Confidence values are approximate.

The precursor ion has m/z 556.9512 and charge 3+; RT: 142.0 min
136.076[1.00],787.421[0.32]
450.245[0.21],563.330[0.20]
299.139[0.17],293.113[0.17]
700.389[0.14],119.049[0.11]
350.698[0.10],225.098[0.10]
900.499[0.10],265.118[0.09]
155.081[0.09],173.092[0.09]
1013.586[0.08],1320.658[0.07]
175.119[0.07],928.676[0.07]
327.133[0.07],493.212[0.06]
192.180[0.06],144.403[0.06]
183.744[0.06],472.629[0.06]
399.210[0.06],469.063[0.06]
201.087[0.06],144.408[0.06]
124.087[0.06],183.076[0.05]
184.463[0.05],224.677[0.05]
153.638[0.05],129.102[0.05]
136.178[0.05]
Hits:
- EAYYELISHIFAGR, 0.99
Modifications: none | Chemical formula: C78H113N19O22 | Calculated mass: 1667.8308 Da | Precursor mass error: +0.6 ppm | Share of listed intensity explained: 73% | Bonds covered: 8 of 13 | Protein's organism: Sparus aurata | Order not shown by the fragments: E1-A2, Y3-E5, F11-G13
Annotated peaks:
ion	m/z
Imm-Y	136.08
y7	787.42
y4	450.25
y5	563.33
internal-YY-CO	299.14
internal-YE	293.11
y6	700.39
y6++	350.70
internal-SH	225.10
y8	900.50
internal-YE-CO	265.12
a2	173.09
y9	1013.59
y1	175.12
internal-YY	327.13
b2	201.09
b2-H2O	183.08

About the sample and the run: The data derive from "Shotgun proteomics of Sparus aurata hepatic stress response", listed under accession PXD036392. Derived from Sparus aurata. Sample details: material: liver; trial: net handling; time: 45 days. For digestion, trypsin was used. The peptides were measured on Q Exactive.